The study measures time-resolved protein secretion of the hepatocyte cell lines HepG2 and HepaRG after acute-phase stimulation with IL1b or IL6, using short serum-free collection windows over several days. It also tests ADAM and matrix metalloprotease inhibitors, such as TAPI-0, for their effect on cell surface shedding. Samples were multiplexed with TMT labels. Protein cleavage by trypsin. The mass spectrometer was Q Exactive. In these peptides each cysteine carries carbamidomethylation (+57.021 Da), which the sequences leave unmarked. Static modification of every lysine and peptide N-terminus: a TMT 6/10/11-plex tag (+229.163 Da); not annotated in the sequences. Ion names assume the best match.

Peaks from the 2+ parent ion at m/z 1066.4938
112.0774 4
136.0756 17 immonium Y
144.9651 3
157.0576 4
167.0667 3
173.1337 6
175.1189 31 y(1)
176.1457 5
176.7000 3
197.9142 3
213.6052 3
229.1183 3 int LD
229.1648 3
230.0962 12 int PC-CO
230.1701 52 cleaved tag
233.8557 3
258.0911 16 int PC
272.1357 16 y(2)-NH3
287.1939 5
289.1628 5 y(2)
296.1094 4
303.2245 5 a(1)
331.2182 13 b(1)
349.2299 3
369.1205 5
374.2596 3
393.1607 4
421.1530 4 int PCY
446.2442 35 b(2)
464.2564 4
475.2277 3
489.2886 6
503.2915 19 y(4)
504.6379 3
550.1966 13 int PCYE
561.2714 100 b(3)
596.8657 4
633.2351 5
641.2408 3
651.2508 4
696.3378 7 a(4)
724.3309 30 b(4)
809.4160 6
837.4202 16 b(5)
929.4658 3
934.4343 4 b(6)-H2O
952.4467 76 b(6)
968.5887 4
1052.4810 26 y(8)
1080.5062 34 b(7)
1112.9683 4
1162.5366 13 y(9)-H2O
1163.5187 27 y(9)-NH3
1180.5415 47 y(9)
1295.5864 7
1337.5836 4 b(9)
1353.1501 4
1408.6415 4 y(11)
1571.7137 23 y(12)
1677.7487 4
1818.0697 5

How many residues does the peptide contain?
15 residues in total.

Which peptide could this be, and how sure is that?
TDDYLDQPCYETINR
Reliability: 99%

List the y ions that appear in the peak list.
y1, y2, y4, y8, y9, y11 and y12.